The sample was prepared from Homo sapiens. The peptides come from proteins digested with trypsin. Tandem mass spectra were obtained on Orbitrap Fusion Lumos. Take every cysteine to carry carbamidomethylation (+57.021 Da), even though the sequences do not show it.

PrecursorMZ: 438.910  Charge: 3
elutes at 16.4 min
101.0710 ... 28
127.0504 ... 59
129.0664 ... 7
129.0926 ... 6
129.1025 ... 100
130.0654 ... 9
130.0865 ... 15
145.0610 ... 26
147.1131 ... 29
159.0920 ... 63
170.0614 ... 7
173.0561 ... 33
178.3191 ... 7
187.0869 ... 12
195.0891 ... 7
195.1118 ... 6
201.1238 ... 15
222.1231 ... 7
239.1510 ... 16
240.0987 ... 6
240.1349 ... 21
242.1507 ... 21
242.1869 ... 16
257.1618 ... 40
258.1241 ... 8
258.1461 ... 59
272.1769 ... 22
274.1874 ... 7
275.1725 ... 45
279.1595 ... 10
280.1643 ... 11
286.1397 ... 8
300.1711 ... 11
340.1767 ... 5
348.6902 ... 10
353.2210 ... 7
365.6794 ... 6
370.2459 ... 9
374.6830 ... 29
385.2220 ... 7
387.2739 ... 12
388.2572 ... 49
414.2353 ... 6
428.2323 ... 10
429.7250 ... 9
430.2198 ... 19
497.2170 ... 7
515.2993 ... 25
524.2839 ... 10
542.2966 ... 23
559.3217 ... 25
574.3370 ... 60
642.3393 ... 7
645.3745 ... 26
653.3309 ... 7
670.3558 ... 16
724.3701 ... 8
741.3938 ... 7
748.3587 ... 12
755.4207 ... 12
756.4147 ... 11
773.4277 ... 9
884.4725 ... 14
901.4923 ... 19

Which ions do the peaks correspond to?
101.0710 Q immonium
129.1025 y1-H2O
130.0865 y1-NH3
145.0610 a2
147.1131 y1
159.0920 W immonium
173.0561 b2
242.1507 int(IQ)
242.1869 int(IK)
257.1618 y2-H2O
258.1241 int(AW)
258.1461 a3
272.1769 int(WI-CO)
275.1725 y2
279.1595 y4-NH3++
286.1397 b3
300.1711 int(WI)
370.2459 y3-H2O
385.2220 int(KQQ)
388.2572 y3
414.2353 b4
428.2323 int(WIQ)
515.2993 y8++
524.2839 b5-H2O
542.2966 b5
574.3370 y4
645.3745 y5
653.3309 b6-NH3
670.3558 b6
724.3701 b7-NH3
741.3938 b7
756.4147 y6-NH3
773.4277 y6
884.4725 y7-NH3
901.4923 y7

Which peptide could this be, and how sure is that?
1. GDIKQQAWIQK - high

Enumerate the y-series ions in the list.
y1, y2, y3, y4, y5, y6, y7 and y8.